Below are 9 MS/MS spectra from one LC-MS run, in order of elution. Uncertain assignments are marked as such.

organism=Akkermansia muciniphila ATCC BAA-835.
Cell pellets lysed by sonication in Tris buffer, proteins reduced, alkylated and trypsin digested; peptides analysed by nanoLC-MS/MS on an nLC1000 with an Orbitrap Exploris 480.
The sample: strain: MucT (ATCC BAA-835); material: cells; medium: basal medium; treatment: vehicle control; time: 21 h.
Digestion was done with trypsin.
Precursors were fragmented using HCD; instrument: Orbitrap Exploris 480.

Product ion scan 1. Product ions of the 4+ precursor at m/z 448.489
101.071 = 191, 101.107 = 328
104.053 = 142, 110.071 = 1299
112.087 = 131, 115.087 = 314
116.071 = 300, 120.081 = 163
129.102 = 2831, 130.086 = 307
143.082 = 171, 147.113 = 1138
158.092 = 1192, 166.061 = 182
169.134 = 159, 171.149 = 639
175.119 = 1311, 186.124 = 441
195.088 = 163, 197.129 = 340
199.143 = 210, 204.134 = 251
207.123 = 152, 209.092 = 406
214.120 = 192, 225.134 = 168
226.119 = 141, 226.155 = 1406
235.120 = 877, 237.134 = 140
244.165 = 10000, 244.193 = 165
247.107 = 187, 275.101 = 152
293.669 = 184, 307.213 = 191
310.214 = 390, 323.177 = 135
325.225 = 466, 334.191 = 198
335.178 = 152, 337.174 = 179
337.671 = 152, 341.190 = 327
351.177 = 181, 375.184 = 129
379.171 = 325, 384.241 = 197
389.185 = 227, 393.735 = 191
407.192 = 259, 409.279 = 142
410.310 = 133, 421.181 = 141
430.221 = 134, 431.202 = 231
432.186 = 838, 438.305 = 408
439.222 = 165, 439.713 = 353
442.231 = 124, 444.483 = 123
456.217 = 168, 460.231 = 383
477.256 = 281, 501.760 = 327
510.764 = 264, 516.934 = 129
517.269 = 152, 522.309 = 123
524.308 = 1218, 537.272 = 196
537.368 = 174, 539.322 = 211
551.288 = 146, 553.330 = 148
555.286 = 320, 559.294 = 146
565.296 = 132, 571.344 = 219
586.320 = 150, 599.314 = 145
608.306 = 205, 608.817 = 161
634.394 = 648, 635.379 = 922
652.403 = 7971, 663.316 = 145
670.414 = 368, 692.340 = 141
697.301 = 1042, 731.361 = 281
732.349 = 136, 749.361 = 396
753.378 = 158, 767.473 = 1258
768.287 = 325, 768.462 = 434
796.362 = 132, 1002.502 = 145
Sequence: unidentified

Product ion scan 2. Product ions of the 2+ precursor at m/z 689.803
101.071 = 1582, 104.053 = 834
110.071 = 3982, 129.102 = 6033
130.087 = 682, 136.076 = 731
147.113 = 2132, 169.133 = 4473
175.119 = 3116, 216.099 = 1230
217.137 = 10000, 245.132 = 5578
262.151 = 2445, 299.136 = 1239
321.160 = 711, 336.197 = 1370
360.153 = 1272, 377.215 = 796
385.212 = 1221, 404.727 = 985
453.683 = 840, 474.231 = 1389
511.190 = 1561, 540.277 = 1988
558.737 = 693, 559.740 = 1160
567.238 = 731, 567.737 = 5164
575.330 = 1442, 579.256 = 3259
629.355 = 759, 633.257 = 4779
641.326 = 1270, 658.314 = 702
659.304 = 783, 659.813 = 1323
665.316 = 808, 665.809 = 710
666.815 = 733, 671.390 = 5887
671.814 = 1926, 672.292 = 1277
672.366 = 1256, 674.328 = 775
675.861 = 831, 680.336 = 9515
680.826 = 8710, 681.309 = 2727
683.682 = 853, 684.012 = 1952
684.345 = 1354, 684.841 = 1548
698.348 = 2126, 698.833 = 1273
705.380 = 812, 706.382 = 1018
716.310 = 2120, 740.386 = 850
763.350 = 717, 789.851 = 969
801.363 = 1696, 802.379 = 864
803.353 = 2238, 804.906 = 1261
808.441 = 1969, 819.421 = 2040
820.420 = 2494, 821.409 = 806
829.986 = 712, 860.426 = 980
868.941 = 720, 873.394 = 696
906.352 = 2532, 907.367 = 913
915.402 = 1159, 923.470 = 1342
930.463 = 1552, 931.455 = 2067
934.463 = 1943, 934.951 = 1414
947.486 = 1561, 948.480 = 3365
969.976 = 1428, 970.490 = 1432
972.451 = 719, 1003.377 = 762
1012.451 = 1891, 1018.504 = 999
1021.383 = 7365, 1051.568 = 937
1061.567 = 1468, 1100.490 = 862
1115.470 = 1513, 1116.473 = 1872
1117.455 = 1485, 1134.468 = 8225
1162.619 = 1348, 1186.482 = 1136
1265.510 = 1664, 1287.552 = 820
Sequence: IMIDCSHGNSC[+71.0371]K 0.90
Annotated peaks:
147.113 y1 +K
321.160 y2 +C[+71.0371]
579.256 y5 +GNS
716.310 y6 +H
803.353 y7 +S
906.352 y8 +C
453.683 y8++
1021.383 y9 +D
511.190 y9++
1134.468 y10 +I
567.737 y10++
1265.510 y11 +M
633.257 y11++
245.132 b2 +IM
129.102 y1-H2O
130.087 y1-NH3
1003.377 y9-H2O
558.737 y10-H2O++
217.137 a2
104.053 immonium M
110.071 immonium H

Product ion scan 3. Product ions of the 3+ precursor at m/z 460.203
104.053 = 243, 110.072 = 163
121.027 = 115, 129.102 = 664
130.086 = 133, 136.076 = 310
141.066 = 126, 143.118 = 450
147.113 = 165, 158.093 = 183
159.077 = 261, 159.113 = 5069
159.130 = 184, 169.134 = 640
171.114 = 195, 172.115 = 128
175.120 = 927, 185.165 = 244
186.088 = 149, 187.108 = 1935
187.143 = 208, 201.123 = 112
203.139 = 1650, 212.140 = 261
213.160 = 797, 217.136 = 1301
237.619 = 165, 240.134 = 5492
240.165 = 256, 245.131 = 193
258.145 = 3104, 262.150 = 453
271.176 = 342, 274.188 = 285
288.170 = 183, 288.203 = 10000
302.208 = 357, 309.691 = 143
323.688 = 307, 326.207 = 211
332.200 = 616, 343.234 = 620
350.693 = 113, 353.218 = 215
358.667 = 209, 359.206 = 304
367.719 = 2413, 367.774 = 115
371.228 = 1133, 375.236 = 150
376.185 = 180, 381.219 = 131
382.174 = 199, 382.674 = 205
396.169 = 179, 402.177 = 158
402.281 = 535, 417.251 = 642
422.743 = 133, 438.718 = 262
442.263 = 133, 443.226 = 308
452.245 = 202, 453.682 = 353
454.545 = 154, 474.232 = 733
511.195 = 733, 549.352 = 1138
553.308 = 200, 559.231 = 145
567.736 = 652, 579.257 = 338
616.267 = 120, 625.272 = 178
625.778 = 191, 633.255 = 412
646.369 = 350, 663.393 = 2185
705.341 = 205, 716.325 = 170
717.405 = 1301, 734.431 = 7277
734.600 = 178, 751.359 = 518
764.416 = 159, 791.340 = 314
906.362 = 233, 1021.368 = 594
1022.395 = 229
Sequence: IMIDCSHGNSC[+71.0371]K 0.35
Annotated peaks:
147.113 y1 +K
579.257 y5
716.325 y6 +H
358.667 y6++
402.177 y7++ +S
906.362 y8 +C
453.682 y8++
1021.368 y9 +D
511.195 y9++
567.736 y10++ +I
633.255 y11++ +M
245.131 b2 +IM
129.102 y1-H2O
130.086 y1-NH3
559.231 y10-NH3++
217.136 a2
104.053 immonium M
110.072 immonium H

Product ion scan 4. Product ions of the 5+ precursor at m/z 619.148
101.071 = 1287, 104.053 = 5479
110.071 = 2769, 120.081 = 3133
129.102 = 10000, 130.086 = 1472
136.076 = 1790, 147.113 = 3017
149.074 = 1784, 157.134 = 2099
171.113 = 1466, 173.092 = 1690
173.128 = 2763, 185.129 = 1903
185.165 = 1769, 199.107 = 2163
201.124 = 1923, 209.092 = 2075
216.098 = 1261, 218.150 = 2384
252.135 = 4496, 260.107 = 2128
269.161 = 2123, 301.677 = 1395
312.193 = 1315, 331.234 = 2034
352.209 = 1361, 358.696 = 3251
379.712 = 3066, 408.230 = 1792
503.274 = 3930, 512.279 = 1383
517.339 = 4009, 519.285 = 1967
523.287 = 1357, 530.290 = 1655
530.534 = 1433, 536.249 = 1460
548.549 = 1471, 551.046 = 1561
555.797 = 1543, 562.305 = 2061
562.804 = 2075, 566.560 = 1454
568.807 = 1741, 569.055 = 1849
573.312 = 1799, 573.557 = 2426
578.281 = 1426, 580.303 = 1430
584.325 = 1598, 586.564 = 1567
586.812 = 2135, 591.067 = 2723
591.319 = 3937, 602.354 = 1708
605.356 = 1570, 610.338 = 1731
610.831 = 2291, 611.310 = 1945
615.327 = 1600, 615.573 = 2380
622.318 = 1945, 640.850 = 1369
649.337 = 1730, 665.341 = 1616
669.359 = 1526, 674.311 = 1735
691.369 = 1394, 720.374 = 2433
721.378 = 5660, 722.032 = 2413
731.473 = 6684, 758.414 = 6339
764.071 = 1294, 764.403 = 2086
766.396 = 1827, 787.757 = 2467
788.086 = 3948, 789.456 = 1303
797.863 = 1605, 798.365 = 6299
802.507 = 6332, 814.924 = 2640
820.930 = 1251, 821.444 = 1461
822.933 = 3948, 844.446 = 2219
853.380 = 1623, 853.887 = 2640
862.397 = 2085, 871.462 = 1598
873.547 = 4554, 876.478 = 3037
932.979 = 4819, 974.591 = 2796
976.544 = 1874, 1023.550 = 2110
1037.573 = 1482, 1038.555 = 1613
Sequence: [+26.0157]-NKPHVNVGTIGHVDHGKTSLTAAITSVLAK 0.40
Annotated peaks:
147.113 y1 +K
218.150 y2 +A
331.234 y3 +L
517.339 y5 +SV
731.473 y7 +IT
802.507 y8 +A
873.547 y9 +A
974.591 y10 +T
269.161 b2 +[+26.0157]-NK
503.274 b4 +PH
252.135 b4++
301.677 b5++ +V
358.696 b6++ +N
408.230 b7++ +V
640.850 b12++
764.071 b22+++
787.757 b23+++ +A
129.102 y1-H2O
130.086 y1-NH3
201.124 y2-NH3
584.325 b5-H2O
110.071 immonium H
764.403 b22+++ isotope
788.086 b23+++ isotope

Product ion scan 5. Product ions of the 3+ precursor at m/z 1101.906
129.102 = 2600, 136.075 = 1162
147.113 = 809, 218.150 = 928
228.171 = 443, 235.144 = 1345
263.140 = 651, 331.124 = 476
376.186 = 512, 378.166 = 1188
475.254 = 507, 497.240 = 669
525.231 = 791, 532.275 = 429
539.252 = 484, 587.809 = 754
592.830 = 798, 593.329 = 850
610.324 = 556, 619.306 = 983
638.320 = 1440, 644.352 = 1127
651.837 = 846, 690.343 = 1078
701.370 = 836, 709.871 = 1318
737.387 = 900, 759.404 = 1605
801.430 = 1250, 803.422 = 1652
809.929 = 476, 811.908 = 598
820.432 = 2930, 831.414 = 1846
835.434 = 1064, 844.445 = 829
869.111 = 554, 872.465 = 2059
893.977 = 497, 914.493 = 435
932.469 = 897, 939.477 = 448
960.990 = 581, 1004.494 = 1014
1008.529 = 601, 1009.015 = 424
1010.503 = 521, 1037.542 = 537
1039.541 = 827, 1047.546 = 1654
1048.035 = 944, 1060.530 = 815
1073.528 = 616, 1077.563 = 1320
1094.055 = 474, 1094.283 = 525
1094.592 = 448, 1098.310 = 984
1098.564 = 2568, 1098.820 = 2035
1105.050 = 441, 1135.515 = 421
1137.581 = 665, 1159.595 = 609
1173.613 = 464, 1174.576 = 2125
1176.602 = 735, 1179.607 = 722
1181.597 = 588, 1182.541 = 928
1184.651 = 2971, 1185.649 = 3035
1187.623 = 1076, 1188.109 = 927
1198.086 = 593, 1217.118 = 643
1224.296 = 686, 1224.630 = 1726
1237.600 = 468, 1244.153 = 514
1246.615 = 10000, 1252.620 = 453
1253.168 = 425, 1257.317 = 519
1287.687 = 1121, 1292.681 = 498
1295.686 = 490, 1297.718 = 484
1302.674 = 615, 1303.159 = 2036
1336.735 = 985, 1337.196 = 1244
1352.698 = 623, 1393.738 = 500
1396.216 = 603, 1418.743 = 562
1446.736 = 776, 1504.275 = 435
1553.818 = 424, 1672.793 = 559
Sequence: KVTC[+71.0371]NAIAPGFISTEMSNAIPDNLKEEIVK 0.35
Annotated peaks:
147.113 y1 +K
1184.651 y10
592.830 y10++
228.171 b2 +KV
801.430 b7
872.465 b8 +A
1173.613 b11 +PGF
1060.530 b20++
129.102 y1-H2O
1008.529 b10-H2O
593.329 y10++ isotope
1185.649 y10 isotope

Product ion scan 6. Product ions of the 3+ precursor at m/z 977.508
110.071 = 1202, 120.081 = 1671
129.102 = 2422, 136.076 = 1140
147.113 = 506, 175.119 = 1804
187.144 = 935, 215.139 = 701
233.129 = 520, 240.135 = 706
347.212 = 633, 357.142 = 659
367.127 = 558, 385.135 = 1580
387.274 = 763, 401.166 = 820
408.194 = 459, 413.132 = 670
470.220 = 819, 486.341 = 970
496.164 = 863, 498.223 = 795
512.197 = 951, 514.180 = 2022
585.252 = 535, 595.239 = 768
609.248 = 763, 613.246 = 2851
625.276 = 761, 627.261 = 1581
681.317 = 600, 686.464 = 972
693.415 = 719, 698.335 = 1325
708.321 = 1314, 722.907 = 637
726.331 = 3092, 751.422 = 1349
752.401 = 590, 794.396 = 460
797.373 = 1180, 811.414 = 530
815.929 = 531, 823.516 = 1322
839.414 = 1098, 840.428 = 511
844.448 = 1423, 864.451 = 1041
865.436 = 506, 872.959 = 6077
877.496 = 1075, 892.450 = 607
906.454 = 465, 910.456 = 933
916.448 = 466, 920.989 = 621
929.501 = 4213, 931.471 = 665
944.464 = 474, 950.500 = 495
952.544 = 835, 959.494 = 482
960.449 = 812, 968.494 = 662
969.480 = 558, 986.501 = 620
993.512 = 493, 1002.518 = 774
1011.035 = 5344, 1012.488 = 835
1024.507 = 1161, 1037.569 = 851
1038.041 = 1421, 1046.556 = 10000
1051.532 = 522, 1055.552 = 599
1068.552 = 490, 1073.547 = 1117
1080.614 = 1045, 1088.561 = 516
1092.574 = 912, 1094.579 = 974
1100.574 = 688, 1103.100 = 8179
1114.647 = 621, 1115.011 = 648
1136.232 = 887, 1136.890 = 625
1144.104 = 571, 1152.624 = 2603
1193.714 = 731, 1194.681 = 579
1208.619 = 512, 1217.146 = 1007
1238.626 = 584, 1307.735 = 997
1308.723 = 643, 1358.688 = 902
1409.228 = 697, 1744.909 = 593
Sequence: LTN[-17.0265]GEEVIAYIGGEGHNLQEHSIVLVR 0.70
Annotated peaks:
175.119 y1 +R
387.274 y3 +LV
486.341 y4 +V
686.464 y6 +SI
823.516 y7 +H
952.544 y8 +E
1080.614 y9 +Q
1193.714 y10 +L
1307.735 y11 +N
722.907 y12++ +H
751.422 y13++ +G
815.929 y14++ +E
844.448 y15++ +G
1744.909 y16 +G
872.959 y16++
929.501 y17++ +I
1011.035 y18++ +Y
1046.556 y19++ +A
1103.100 y20++ +I
1152.624 y21++ +V
1217.146 y22++ +E
1358.688 y25++ +N[-17.0265]GE
1409.228 y26++ +T
215.139 b2 +LT
498.223 b5 +N[-17.0265]GE
627.261 b6 +E
726.331 b7 +V
839.414 b8 +I
910.456 b9 +A
864.451 y16-NH3++
920.989 y17-NH3++
1002.518 y18-NH3++
1038.041 y19-NH3++
1094.579 y20-NH3++
1144.104 y21-NH3++
1208.619 y22-NH3++
609.248 b6-H2O
708.321 b7-H2O
892.450 b9-H2O
187.144 a2
698.335 a7
385.135 int(TN[-17.0265]GE)
413.132 int(N[-17.0265]GEE)
110.071 immonium H
136.076 immonium Y

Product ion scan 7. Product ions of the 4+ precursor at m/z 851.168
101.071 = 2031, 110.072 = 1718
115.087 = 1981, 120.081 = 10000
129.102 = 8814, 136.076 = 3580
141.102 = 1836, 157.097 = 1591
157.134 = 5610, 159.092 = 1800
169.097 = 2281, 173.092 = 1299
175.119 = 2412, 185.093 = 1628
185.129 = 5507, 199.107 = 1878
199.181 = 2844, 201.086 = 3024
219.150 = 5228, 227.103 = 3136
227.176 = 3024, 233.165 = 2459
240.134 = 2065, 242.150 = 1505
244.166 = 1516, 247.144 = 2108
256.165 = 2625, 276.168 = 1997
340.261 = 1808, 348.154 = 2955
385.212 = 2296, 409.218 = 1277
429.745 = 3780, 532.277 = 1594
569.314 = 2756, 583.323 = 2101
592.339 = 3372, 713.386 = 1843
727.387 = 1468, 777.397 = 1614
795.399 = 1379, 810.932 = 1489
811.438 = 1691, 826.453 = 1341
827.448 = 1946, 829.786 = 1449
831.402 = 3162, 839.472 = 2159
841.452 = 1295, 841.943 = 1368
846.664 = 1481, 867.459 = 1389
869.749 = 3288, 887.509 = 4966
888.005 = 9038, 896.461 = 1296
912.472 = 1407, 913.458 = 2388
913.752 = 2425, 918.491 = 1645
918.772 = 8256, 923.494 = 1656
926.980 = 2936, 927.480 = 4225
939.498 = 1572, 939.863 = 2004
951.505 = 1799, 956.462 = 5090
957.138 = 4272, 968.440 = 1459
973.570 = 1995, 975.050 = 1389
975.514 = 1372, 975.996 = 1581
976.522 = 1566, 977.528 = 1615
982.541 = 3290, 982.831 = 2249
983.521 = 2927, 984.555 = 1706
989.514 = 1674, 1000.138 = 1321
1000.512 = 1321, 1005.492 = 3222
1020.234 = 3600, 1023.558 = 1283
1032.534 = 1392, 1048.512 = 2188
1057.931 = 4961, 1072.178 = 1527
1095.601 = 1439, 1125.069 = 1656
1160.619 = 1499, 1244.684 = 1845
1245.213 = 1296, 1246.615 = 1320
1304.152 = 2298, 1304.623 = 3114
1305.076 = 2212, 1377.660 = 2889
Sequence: ALAEFLFDNENAIVRIDMSEYMEKHSVAR with an M+3 precursor 0.45; ALAEFLFDN[+0.9840]ENAIVRIDMSEYMEKHSVAR with an M+2 precursor 0.40; ALAEFLFDNEN[+0.9840]AIVRIDMSEYMEKHSVAR with an M+2 precursor 0.05
The 1 Da shift has two readings: isotope or deamidation.
Annotated peaks (best match):
175.119 y1 +R
569.314 y5
826.453 y7 +EK
975.996 y16++
1032.534 y17++ +I
1125.069 y19++ +NA
1246.615 y21++ +NE
831.402 y21+++
869.749 y22+++ +D
1377.660 y23++ +F
918.772 y23+++
956.462 y24+++ +L
1005.492 y25+++ +F
1048.512 y26+++ +E
1072.178 y27+++ +A
185.129 b2 +AL
256.165 b3 +A
385.212 b4 +E
532.277 b5 +F
939.498 y8-H2O
157.134 a2
348.154 int(AEF)
110.072 immonium H
120.081 immonium F
136.076 immonium Y

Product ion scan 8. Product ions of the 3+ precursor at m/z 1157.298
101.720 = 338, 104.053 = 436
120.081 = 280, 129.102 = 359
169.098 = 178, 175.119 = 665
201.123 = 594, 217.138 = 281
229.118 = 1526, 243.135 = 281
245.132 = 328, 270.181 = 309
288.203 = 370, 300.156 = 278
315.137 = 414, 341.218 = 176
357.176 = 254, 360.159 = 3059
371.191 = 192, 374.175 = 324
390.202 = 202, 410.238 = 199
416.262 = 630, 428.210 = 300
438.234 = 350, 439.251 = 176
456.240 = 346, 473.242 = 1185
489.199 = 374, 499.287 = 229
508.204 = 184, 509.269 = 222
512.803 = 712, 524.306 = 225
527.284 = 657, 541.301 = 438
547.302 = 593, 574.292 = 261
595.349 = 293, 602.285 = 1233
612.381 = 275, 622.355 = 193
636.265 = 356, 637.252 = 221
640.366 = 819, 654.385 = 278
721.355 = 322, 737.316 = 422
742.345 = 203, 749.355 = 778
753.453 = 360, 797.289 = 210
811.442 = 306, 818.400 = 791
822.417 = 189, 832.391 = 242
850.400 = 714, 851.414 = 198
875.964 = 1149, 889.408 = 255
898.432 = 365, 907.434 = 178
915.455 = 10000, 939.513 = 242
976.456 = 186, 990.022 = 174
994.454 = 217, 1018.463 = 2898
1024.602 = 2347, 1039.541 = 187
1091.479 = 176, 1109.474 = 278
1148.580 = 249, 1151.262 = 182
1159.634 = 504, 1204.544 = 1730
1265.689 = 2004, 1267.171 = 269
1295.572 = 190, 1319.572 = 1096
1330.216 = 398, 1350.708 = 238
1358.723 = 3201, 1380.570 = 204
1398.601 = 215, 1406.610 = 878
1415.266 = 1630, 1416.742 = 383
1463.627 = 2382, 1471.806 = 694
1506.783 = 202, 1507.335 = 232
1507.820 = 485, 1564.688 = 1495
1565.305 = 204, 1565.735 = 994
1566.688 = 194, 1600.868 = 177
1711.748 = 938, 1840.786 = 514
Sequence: VGLADALLGEPDLLILDEPTNGLDPNQIRQIR with an M+1 precursor 0.99
Annotated peaks:
175.119 y1 +R
288.203 y2 +I
416.262 y3 +Q
1024.602 y8
512.803 y8++
811.442 y14++
875.964 y15++ +E
990.022 y17++ +LD
1159.634 y20++ +LLI
1265.689 y22++ +PD
1330.216 y23++ +E
1358.723 y24++ +G
1415.266 y25++ +L
1471.806 y26++ +L
1507.335 y27++ +A
270.181 b3 +VGL
341.218 b4 +A
456.240 b5 +D
527.284 b6 +A
640.366 b7 +L
753.453 b8 +L
939.513 b10 +GE
1507.820 y13-NH3
438.234 b5-H2O
509.269 b6-H2O
622.355 b7-H2O
129.102 a2
499.287 a6
300.156 int(LAD)
357.176 int(GLAD)
371.191 int(LADA)

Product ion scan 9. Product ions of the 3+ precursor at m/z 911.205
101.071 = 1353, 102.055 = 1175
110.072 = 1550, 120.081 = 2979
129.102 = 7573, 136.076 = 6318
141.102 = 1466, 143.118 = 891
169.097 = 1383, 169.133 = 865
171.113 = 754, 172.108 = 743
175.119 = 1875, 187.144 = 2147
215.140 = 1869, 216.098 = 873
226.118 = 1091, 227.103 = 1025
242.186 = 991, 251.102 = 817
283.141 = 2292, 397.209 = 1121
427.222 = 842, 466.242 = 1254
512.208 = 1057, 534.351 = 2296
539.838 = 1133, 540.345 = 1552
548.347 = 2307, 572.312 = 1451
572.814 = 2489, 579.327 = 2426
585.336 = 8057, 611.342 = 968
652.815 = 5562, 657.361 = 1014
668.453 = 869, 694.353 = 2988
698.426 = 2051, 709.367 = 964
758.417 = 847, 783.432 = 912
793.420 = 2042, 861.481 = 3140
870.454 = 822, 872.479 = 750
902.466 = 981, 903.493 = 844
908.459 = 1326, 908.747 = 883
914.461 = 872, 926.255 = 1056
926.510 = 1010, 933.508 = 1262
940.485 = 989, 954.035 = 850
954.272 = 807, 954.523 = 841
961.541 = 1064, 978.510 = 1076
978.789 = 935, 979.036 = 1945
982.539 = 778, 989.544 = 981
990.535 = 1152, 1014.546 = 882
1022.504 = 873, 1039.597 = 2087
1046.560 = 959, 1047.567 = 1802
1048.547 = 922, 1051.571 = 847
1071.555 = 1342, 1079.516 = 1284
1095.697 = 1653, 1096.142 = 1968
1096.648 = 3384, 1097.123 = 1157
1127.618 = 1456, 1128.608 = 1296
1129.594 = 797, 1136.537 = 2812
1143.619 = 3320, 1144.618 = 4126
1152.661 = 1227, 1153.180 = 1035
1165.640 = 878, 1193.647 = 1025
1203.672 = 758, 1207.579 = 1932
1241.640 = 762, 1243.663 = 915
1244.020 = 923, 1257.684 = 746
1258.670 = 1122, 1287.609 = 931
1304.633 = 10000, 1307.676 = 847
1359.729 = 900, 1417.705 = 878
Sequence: LGANAILGVSLALAKAAAAQLHQPLYR with an M+1 precursor 0.60
Annotated peaks:
175.119 y1 +R
926.510 y7
861.481 y16++
961.541 y18++ +SL
1039.597 y20++ +GV
1096.142 y21++ +L
1152.661 y22++ +I
171.113 b2 +LG
427.222 b5 +ANA
143.118 a2
101.071 immonium Q
110.072 immonium H
136.076 immonium Y
1096.648 y21++ isotope